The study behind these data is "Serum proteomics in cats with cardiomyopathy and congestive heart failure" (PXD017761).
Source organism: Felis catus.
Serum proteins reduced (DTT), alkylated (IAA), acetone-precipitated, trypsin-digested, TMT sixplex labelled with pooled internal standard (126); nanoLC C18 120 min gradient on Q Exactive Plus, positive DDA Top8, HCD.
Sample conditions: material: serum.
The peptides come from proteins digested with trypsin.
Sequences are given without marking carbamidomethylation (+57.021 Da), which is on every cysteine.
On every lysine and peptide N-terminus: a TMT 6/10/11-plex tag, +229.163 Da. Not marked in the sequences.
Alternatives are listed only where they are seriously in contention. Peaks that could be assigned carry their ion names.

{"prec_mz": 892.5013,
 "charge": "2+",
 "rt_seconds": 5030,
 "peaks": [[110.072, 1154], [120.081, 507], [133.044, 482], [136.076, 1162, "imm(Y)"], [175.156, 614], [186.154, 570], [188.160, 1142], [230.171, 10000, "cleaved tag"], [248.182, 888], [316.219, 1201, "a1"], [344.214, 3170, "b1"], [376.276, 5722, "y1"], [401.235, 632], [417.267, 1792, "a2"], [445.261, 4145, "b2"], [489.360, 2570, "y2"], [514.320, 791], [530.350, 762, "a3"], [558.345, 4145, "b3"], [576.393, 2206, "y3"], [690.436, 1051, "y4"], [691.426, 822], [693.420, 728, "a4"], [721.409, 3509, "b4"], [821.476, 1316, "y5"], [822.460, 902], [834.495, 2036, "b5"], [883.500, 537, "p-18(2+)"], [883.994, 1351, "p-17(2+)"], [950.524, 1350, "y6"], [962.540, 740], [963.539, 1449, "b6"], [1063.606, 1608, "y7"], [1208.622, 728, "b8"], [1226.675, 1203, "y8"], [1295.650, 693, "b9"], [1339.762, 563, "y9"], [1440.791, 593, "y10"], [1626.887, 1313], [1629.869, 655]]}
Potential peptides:
1. NTLYLEMNSLK, leaning
2. NTLYLQMDSLK, doubtful
More than one sequence is compatible with the scan.
Neutral mass: 1782.988 Da